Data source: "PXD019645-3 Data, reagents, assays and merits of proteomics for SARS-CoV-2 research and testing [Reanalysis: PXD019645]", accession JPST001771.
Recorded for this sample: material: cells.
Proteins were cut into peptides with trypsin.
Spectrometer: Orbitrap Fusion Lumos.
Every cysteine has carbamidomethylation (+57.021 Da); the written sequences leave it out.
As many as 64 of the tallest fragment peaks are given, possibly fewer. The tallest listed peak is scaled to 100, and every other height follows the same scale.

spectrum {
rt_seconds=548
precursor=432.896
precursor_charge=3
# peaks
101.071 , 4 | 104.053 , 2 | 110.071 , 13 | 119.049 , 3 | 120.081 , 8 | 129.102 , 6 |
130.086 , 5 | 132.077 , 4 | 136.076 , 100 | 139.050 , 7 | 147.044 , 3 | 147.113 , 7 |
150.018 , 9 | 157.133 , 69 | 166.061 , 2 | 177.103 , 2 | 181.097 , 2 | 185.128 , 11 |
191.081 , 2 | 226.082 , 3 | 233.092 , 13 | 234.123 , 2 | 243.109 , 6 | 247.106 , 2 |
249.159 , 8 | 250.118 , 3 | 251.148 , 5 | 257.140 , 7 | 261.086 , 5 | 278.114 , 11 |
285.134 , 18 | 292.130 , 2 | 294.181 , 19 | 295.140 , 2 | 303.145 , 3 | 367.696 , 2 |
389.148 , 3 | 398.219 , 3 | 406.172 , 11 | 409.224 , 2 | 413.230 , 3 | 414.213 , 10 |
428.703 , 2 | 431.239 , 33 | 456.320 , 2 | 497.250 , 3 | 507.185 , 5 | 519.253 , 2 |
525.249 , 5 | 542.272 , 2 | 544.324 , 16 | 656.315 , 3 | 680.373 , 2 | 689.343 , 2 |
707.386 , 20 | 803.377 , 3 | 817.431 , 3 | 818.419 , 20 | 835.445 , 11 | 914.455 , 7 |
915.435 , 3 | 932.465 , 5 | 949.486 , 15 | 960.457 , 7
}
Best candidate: ALYNQYIHFK, very strong, 99%
Formula: C63H89N15O15; Bond coverage: 8 of 9; Observed mass: 1295.666 Da
What each peak is:
101.07 imm Q
110.07 imm H
120.08 imm F
129.10 y1-H2O
130.09 y1-NH3
136.08 imm Y
147.11 y1
157.13 a2
185.13 b2
243.11 internal NQ
250.12 internal YN-CO
251.15 internal IH
257.14 internal HF-CO
278.11 internal YN
285.13 internal HF
292.13 internal QY
294.18 y2
398.22 internal IHF
406.17 internal YNQ
413.23 y3-H2O
414.21 y3-NH3
431.24 y3
519.25 internal LYNQ
542.27 internal QYIH
544.32 y4
707.39 y5
818.42 y6-NH3
835.45 y6
932.47 y7-NH3
949.49 y7